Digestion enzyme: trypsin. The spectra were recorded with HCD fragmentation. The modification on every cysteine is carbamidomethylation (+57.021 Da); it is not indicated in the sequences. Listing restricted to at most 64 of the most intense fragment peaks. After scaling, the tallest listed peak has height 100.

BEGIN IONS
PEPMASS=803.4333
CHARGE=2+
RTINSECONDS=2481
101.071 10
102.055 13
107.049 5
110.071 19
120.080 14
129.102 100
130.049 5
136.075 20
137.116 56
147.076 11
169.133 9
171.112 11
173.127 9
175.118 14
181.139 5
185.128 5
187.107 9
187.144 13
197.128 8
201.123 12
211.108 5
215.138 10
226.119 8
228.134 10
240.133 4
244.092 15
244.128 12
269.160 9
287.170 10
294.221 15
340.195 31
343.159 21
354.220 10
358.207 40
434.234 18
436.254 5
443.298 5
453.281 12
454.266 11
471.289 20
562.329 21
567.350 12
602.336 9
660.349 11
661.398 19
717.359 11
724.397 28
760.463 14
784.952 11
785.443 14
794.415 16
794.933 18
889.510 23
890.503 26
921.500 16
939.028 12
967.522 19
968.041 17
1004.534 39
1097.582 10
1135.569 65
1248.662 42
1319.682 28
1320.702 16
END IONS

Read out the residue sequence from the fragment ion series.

Taking the precursor at m/z 803.4333 with its charge of 2+, we get a neutral mass of 1604.852 Da.

y series read C-terminus first; origin at water plus a proton (19.018):
y1 175.118: +156.100 = R
y(n) 434.234: +259.116 = a gap consistent with C(+57.02) + V, or K + M, or M + Q
y(n) 562.329: +128.095 = K
y(n) 661.398: +99.069 = V
y(n) 760.463: +99.065 = V
y(n) 889.510: +129.047 = E
y(n) 1004.534: +115.024 = D
y(n) 1135.569: +131.035 = M
y(n) 1248.662: +113.093 = L/I
y(n) 1319.682: +71.020 = A
What is left from the last y ion to MH+: 286.18 = a gap that this step does not resolve

b ions: N-terminus first, starting mass one proton (1.007):
b(n) 287.170: +286.163 = a gap that this step does not resolve
b(n) 358.207: +71.037 = A
b(n) 471.289: +113.082 = L/I
b(n) 602.336: +131.047 = M
b(n) 717.359: +115.023 = D

Reading, N- to C-terminus: <gap 286.163>ALMDEVVK<gap 259.116>R (unresolved stretches are given as masses). Each L may be isoleucine.

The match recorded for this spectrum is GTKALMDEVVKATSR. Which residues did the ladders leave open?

GTK accounts for the 286.163 gap (calc. 286.164).
ATS accounts for the 259.116 gap (calc. 259.117).
Whole peptide: calculated 1604.856 Da, measured 1604.852.

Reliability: 99%
Fragment matches: Imm-E 102.055, y1 175.118, internal-AL 185.128, b3-H2O 269.160, b3 287.170, b4-H2O 340.195, b4 358.207, y4 434.234, y8-H2O 2+ 436.254, a5 443.298, b5-H2O 453.281, b5-NH3 454.266, b5 471.289, y5 562.329, b6 602.336, y12 2+ 660.349, y6 661.398, b7 717.359, y13 2+ 724.397, y7 760.463, p-H2O 2+ 794.415, y8 889.510, y9 1004.534, y10 1135.569, y11 1248.662, y12 1319.682